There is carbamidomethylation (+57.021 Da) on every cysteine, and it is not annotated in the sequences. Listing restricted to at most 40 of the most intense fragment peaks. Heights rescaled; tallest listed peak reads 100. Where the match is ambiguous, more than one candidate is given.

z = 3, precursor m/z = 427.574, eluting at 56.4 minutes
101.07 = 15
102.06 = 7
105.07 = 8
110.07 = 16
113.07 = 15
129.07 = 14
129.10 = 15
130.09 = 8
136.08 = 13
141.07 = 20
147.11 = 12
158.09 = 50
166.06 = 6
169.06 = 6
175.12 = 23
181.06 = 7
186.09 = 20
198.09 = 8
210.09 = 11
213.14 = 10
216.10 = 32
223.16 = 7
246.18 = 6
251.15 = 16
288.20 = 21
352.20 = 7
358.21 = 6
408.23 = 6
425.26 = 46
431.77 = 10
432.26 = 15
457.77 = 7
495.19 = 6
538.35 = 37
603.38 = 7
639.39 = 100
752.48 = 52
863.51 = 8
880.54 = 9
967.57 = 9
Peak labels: 175.12 y1+ +R, 288.20 y2+ +L, 425.26 y3+ +H, 213.14 y3++, 538.35 y4+ +L, 639.39 y5+ +T, 752.48 y6+ +I, 880.54 y7+ +Q, 967.57 y8+ +S, 186.09 b2+ +NA, 408.23 y3-NH3+, 863.51 y7-NH3+, 431.77 y7-H2O++, 432.26 y7-NH3++, 169.06 b2-NH3+, 158.09 a2+, 129.07 internal AG, 198.09 internal SQ-H2O, 216.10 internal SQ, 223.16 internal LH-CO, 251.15 internal LH, 352.20 internal TLH, 101.07 imm(Q), 110.07 imm(H)
Match: NAGASQITLHLR
Est. probability: 99%
Next best: none close
Calculated mass: 1279.6997 Da; Matched intensity: 77%; From protein: Pyridoxine 5'-phosphate synthase (pdxJ, A0AAI8QHU6); Location: 33-44; Organism: Helicobacter cinaedi; Measured neutral mass: 1279.700 Da

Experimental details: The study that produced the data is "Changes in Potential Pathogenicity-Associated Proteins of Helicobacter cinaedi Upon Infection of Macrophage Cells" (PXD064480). The analysed material came from Helicobacter cinaedi CCUG 18818 = ATCC BAA-847. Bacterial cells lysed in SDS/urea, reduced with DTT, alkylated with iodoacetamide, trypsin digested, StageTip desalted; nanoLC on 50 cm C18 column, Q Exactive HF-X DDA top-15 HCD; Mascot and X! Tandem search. Cleaved with trypsin.